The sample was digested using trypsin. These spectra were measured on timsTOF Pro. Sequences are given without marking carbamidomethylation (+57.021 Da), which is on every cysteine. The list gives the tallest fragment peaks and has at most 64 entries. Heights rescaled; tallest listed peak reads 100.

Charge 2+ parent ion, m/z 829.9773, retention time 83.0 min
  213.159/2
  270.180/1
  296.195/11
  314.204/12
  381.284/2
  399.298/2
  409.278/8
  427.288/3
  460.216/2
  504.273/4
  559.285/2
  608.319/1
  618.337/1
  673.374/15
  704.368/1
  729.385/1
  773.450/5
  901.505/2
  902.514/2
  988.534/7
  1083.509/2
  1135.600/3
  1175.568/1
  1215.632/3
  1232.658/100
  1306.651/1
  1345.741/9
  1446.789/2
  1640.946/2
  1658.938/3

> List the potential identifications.
LVTIPFSQVGISIER
Match probability: 99%

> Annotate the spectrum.
504.273 y4+; 773.450 y7+; 901.505 y8+; 988.534 y9+; 1135.600 y10+; 1232.658 y11+; 1345.741 y12+; 673.374 y12++; 1446.789 y13+; 213.159 b2+; 314.204 b3+; 427.288 b4+; 1215.632 y11-NH3+; 608.319 y11-NH3++; 296.195 b3-H2O+; 409.278 b4-H2O+; 399.298 a4+; 1658.938 parent+; 270.180 internal VGI; 460.216 internal PFSQ; 559.285 internal PFSQV; 902.514 y8+ isotope

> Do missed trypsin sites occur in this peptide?
No, none.

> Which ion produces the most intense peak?
Assignment for m/z 1232.658: y11+, i.e. the last 11 residues (PFSQVGISIER), charge 1+.